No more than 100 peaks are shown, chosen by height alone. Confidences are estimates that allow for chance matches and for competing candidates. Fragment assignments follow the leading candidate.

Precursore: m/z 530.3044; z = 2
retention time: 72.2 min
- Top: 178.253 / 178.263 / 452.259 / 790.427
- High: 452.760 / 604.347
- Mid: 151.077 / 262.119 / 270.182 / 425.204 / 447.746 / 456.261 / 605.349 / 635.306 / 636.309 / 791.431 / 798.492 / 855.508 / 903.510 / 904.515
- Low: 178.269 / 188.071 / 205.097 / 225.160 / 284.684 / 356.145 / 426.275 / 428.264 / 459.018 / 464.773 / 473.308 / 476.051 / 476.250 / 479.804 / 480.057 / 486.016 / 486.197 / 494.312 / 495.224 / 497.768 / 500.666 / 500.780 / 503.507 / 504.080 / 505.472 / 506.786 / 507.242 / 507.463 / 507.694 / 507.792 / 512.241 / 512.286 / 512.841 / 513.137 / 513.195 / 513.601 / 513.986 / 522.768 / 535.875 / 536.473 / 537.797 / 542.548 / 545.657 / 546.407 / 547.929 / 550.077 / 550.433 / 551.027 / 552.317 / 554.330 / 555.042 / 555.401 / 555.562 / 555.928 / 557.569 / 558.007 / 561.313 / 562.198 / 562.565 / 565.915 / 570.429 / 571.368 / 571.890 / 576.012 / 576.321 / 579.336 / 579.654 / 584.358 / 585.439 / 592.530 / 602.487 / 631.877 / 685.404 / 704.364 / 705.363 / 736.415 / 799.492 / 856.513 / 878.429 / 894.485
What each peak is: 205.097 (y1); 262.119 (y2); 270.182 (b3); 428.264 (a4); 452.259 (y7++); 452.760 (y7++ 13C); 456.261 (b4); 476.250 (y4); 584.358 (b5); 604.347 (y5); 605.349 (y5 13C); 685.404 (b6); 790.427 (y6); 791.431 (y6 13C); 798.492 (b7); 799.492 (b7 13C); 855.508 (b8); 856.513 (b8 13C); 903.510 (y7); 904.515 (y7 13C)
Proposed peptides:
#1 GVIWKTIGW (99%)
Elemental formula: C53H78N12O11
Bond coverage: 7 of 8
Protein: Mitofusin-1 (MFN1, Q8IWA4)
Taxon: Homo sapiens
Neutral mass: 1058.594 Da
Residues whose order the peaks leave open: G1-V2

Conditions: The sample was prepared from Homo sapiens. Protease treatment was omitted before the peptides were measured. The instrument in this experiment was Orbitrap Fusion Lumos; ions were fragmented by CID.